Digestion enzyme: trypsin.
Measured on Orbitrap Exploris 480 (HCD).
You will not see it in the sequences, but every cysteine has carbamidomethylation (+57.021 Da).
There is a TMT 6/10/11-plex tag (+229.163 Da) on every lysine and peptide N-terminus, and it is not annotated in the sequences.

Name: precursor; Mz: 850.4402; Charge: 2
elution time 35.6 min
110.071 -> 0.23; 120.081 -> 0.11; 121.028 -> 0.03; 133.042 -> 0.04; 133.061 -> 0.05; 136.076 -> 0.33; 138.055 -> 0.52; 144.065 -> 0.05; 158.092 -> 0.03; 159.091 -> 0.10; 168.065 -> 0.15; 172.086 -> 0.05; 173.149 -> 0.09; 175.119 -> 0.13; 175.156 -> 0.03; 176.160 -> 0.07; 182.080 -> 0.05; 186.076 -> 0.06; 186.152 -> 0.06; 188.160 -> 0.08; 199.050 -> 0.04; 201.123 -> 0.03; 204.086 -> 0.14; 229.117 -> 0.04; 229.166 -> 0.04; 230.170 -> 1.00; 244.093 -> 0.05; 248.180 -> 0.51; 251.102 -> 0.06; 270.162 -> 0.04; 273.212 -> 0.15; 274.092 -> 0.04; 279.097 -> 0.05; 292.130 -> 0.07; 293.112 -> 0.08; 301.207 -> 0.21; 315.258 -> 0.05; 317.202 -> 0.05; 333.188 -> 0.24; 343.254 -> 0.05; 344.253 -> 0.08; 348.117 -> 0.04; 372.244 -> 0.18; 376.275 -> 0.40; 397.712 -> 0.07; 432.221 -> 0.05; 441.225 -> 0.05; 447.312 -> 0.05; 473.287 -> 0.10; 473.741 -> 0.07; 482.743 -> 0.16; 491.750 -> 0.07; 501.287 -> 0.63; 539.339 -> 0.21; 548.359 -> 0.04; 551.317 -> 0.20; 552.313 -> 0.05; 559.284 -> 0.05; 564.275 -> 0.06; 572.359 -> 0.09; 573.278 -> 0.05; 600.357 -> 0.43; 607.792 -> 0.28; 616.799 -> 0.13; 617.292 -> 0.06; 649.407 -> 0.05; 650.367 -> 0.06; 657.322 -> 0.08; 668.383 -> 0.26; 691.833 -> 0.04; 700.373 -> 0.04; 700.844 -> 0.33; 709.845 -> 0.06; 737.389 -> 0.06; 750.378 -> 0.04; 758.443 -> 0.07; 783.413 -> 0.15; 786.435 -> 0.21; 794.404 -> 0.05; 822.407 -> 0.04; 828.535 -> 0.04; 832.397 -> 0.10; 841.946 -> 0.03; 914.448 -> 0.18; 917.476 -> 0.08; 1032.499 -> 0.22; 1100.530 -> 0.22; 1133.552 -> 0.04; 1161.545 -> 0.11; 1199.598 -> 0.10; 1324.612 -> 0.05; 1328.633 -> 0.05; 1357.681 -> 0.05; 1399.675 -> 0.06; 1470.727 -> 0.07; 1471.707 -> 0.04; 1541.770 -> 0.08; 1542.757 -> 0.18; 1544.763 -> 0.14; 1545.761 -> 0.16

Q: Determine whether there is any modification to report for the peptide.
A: Nope.

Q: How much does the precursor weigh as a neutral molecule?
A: By the relation M = (m/z − 1.00728) × 2, M is 1698.866 Da.

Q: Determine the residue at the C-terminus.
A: K, that is, lysine.

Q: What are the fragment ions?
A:
y1	376.275
y2	539.339
y3	668.383
y4	783.413
y5	914.448
y6	1100.530
y7	1199.598
y8	1328.633
y9	1399.675
b1	301.207
b2	372.244
b3	501.287
b4	600.357
b5	786.435
b6	917.476
b7	1032.499
b8	1161.545
b9	1324.612
y3-H2O	650.367
y9-NH3++	691.833
a1	273.212
a2	344.253
a3	473.287
a4	572.359
a5	758.443
a8	1133.552
imm Y	136.076
imm W	159.091
cleaved tag	230.170

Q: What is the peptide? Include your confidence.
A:
1. AAEVWMDEYK - 0.99

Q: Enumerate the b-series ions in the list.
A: b1, b2, b3, b4, b5, b6, b7, b8 and b9.